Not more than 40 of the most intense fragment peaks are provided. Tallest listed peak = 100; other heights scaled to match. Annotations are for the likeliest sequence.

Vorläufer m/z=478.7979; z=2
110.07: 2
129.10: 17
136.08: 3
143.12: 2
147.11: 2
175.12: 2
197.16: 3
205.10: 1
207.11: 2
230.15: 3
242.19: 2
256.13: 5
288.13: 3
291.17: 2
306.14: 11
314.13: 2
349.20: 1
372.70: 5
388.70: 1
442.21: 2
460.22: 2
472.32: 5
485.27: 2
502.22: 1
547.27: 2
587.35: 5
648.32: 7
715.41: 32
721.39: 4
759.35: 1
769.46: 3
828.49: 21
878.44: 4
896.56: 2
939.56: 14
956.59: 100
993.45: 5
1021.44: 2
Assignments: 175.12: y1, 472.32: y4, 587.35: y5, 715.41: y6, 828.49: y7, 242.19: b2, 485.27: b4, 349.20: y6-H2O++, 291.17: b5-NH3++, 956.59: p
Best hit: KIQDLAIR (high)
Mods: none
Molecular formula: C42H77N13O12
Theoretical neutral mass: 955.5815 Da

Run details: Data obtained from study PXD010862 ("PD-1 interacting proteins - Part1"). The sample derives from Mus musculus. Sample details: material: CD4+ effector T cells; extract: Strep-Tactin affinity purification of PD-1 complexes. The enzyme used for digestion was trypsin. Data acquired on Orbitrap Fusion Lumos. The software merged each recognised isotope cluster into one peak at charge 1.